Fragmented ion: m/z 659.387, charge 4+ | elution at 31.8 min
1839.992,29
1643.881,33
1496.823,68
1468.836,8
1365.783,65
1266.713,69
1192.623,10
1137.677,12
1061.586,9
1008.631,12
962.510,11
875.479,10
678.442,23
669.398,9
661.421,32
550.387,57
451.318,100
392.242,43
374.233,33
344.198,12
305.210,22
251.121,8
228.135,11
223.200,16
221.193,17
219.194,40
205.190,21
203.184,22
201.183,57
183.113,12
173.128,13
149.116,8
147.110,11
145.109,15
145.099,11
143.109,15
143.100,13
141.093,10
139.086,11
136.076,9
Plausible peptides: {"(+304.21)-SPSK(+304.21)EEVMFLTVQVK(+304.21)": "99%"}
Mods: an iTRAQ 8-plex tag on the N-terminus, an iTRAQ 8-plex tag on K4 and an iTRAQ 8-plex tag on K15; Source protein: Alpha-2-macroglobulin (A2M, A0ABI7YCN6); Taxon: Felis catus; Neutral mass: 2633.519 Da
Peak annotations: 451.318 (y1), 550.387 (y2), 678.442 (y3), 392.242 (b1), 1008.631 (b4), 1137.677 (b5), 1266.713 (b6), 1365.783 (b7), 1496.823 (b8), 1643.881 (b9), 661.421 (y3-NH3), 1468.836 (a8), 228.135 (int. VQ), 875.479 (int. PSK(+304.21)EE), 305.210 (intact tag)

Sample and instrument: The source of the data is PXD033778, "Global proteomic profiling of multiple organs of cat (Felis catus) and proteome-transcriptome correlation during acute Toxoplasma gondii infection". Source organism: Felis catus. Cats were orally infected with Toxoplasma gondii PRU cysts or given PBS, and six organs were harvested on day 7 post-infection. iTRAQ 8-plex proteomics compared infected and control cats in each organ. Recorded for this sample: time: 7 days post-infection. Cleavage enzyme: trypsin. Measured on TripleTOF 5600.